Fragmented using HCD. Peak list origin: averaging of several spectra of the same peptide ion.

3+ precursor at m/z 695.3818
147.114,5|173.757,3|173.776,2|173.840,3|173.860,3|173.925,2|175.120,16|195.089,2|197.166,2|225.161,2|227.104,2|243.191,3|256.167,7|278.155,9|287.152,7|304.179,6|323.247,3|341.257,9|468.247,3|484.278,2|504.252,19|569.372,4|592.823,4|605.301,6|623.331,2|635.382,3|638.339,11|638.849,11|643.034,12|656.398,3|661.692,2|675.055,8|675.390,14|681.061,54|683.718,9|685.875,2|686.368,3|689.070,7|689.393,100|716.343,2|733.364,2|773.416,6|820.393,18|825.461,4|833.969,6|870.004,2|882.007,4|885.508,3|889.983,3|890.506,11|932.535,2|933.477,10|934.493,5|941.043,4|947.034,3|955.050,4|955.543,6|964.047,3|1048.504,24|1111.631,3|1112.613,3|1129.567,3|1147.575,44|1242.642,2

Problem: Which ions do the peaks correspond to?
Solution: y10 1147.575, y9 1048.504, y4 504.252, y7 820.393, y11^2 iso1 638.849, y11^2 638.339, y8 933.477, y2 278.155, LKV internal 341.257, y5 605.301, y8 iso1 934.493, y1 147.114, y12-NH3^2 686.368, y10-H2O 1129.567, y6 733.364, PE internal 227.104, y12-H2O^2 685.875

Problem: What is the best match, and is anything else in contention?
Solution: LPLDEKLKVDISQTPEMK (99%)